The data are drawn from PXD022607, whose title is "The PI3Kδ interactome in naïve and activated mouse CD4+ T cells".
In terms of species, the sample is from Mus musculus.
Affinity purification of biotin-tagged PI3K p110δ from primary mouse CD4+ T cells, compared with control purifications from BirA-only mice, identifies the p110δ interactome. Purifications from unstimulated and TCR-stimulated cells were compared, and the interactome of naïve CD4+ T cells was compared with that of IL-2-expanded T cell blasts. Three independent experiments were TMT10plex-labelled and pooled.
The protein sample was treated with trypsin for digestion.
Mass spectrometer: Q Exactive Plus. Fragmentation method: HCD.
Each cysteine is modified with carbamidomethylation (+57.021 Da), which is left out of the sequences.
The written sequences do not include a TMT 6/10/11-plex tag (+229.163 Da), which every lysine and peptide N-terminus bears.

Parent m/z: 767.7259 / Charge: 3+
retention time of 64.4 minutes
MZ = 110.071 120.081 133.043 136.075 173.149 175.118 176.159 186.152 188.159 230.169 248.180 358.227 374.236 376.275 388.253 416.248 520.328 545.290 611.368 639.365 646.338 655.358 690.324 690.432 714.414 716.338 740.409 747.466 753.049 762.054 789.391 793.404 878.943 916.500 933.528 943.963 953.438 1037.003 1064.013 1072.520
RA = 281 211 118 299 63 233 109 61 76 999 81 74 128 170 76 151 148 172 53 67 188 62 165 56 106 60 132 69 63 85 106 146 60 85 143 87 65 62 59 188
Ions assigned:
* 175.118 = y1
* 747.466 = y4
* 374.236 = y4++
* 933.528 = y6
* 878.943 = y13++
* 416.248 = b1
* 545.290 = b2
* 646.338 = b3
* 793.404 = b4
* 953.438 = b5
* 916.500 = y6-NH3
* 388.253 = a1
* 762.054 = parent-NH3+++
* 120.081 = imm F
* 133.043 = imm C(cam)
* 230.169 = whole tag
Best candidate: WETFCTNSLGETNKR, 0.99
Modifications: only the fixed ones | Formula: C94[13C]8H159N25[15N]2O31S | Monoisotopic mass: 2300.1625 Da | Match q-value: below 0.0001